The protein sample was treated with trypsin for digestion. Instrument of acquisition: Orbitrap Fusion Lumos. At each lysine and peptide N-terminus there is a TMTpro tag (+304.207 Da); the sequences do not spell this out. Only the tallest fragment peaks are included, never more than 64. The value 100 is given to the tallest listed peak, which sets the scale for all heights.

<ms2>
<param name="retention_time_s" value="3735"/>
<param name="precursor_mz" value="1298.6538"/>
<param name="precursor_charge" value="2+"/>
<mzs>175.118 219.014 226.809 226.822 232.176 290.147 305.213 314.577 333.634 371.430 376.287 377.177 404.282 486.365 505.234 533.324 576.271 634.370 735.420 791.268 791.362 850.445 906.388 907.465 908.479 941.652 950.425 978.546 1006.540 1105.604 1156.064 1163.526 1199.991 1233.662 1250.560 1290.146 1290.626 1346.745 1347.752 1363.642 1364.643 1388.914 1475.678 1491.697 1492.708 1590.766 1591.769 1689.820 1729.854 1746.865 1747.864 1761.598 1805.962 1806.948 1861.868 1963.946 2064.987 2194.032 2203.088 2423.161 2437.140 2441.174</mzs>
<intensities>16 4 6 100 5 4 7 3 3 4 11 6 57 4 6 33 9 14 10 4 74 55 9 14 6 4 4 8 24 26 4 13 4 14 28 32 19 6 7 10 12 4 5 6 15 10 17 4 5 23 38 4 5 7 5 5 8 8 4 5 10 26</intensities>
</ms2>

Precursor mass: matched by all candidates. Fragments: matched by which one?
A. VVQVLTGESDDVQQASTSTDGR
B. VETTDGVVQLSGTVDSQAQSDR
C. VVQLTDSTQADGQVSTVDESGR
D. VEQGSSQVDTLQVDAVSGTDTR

B
Matched b and y ion counts: 2 for A, 24 for B, 3 for C and 3 for D.

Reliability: very strong
Labelled peaks: 175.12: y1+, 290.15: y2+, 305.21: intact tag, 376.29: a1+, 377.18: y3+, 404.28: b1+, 505.23: y4+, 533.32: b2+, 576.27: y5+, 634.37: b3+, 735.42: b4+, 791.36: y7+, 850.45: b5+, 906.39: y8+, 907.47: b6+, 978.55: a7+, 1006.54: b7+, 1105.60: b8+, 1163.53: y11+, 1233.66: b9+, 1250.56: y12+, 1290.15: parent-NH3++, 1346.75: b10+, 1347.75: b10+ isotope, 1363.64: y13+, 1364.64: y13+ isotope, 1491.70: y14+, 1590.77: y15+, 1591.77: y15+ isotope, 1746.87: y17+, 1747.86: y17+ isotope, 1861.87: y18+, 2203.09: b19-NH3+